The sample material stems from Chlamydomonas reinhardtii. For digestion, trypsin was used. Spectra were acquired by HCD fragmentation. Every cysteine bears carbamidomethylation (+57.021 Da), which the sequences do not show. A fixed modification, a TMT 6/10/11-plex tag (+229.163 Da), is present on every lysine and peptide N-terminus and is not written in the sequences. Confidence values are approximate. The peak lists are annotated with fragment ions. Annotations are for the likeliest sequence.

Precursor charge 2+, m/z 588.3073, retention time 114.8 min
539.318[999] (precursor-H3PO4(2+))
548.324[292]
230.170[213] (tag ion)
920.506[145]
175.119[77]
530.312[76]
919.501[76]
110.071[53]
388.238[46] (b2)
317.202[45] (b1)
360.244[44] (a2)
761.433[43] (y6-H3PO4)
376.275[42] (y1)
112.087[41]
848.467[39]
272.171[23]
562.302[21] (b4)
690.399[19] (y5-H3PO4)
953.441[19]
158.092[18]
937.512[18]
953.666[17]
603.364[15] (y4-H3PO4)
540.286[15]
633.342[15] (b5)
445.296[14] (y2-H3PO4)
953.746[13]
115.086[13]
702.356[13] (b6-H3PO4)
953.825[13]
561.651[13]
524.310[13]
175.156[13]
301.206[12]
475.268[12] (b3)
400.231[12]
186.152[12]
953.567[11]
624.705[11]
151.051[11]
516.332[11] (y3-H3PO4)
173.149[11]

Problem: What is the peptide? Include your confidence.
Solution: SASSAS[Phospho]K
Posterior probability: 0.99
Close rivals: n/a

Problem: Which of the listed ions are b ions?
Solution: b1, b2, b3, b4 and b5.

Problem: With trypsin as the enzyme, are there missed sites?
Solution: Zero.

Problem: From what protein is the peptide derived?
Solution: Uncharacterized protein (CHLRE_11g477100v5, A0A2K3D8F0), residues 216 to 222.

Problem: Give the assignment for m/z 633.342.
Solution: m/z 633.342 represents b5, namely the first 5 residues (SASSA), charge 1+.